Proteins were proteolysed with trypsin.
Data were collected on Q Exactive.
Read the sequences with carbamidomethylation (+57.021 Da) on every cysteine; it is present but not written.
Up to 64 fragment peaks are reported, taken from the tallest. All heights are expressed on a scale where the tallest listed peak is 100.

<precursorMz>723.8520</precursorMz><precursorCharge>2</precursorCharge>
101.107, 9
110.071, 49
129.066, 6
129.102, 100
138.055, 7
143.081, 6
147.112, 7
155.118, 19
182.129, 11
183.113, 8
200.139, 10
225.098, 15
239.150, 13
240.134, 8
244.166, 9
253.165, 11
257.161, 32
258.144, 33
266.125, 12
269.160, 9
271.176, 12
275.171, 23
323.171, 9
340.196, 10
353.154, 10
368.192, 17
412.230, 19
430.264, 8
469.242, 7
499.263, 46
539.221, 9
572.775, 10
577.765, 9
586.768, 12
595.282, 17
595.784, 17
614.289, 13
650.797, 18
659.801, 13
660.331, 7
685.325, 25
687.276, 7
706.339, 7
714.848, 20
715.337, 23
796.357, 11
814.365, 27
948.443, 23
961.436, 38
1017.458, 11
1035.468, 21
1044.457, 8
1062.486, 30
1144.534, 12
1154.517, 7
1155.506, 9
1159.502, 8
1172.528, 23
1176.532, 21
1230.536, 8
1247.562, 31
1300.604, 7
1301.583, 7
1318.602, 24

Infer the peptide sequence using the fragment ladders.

Precursor m/z 723.8520 at 2+ works out to 1445.689 Da neutral mass.

Reading from the C-terminal end, the y series starts at water plus a proton (19.018):
y1 147.112: +128.094 = K
y2 275.171: +128.059 = Q
y3 412.230: +137.059 = H
y4 499.263: +87.033 = S
y5 614.289: +115.026 = D
y6 685.325: +71.036 = A
y7 814.365: +129.040 = E
y8 961.436: +147.071 = F
y9 1062.486: +101.050 = T
y10 1176.532: +114.046 = N
y11 1247.562: +71.030 = A
y12 1318.602: +71.040 = A
From the final y ion to the full peptide (MH+): 128.09 = K

b series from the N-terminal end, starting value H+ (1.007):
b2 200.139: +199.132 = tentatively A + K, order unknown
b3 271.176: +71.037 = A
b? 948.443: +677.267 = an unassigned stretch
b? 1035.468: +87.025 = S
b? 1172.528: +137.060 = H
b? 1300.604: +128.076 = Q
What remains between the final b ion and the whole peptide (MH+, less water)? 128.08 = K

The peptide that matches is KAANTFEADSHQK, with a calculated mass of 1445.690 Da.

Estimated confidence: secure
Peaks accounted for:
mz,ion
101.107,a1
110.071,imm H
129.102,y1-18
143.081,AA internal
147.112,y1
182.129,b2-18
183.113,b2-17
200.139,b2
225.098,SH internal
253.165,b3-18
257.161,y2-18
258.144,y2-17
266.125,HQ internal
271.176,b3
275.171,y2
353.154,SHQ internal
368.192,b4-17
412.230,y3
469.242,b5-17
499.263,y4
577.765,b11-18^2
586.768,b11^2
614.289,y5
650.797,b12^2
659.801,y12^2
685.325,y6
714.848,precursor-18^2
715.337,precursor-17^2
796.357,y7-18
814.365,y7
948.443,b9
961.436,y8
1017.458,b10-18
1035.468,b10
1044.457,y9-18
1062.486,y9
1144.534,a11
1154.517,b11-18
1155.506,b11-17
1159.502,y10-17
1172.528,b11
1176.532,y10
1230.536,y11-17
1247.562,y11
1300.604,b12
1301.583,y12-17
1318.602,y12